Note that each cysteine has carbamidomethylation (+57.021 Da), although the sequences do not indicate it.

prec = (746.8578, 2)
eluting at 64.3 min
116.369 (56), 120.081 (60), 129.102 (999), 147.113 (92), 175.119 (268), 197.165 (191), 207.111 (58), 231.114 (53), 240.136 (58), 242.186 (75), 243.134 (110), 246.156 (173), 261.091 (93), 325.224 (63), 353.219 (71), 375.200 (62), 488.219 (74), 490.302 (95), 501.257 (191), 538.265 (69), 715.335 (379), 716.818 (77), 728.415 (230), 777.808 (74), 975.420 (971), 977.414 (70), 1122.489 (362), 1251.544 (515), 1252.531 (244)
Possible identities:
- KIEFPM[Dioxidation]PNEEAR (probable)
Modified residues: dioxidation on M6; Molecular formula: C64H101N17O22S; Calculated monoisotopic mass: 1491.7028 Da; Precursor mass error: -1.2 ppm; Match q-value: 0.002; Source protein: 26S proteasome regulatory subunit 6A (PSMC3, P17980); Protein's organism: Homo sapiens; Neutral mass: 1491.701 Da; Order taken from the database: K1-I2, P5-M6, P7-E9
Ions assigned: 120.081 imm F, 175.119 y1, 242.186 b2, 243.134 internal-IE, 246.156 y2, 261.091 internal-PM[Dioxidation], 353.219 b3-H2O, 375.200 y3, 488.219 y8^2, 715.335 y6, 975.420 y8, 1122.489 y9

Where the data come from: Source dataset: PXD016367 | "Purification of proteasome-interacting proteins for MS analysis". The sample derives from Homo sapiens. Experimental condition: strain: HCT116; material: cells; genotype: PSMD6-EGFP-3xFLAG knock-in (homozygous); treatment: formaldehyde cross-linking 0.2%; extract: anti-FLAG pull-down, FLAG peptide elution. Digestion enzyme: trypsin. The spectra come from Q Exactive, and fragmentation was by HCD.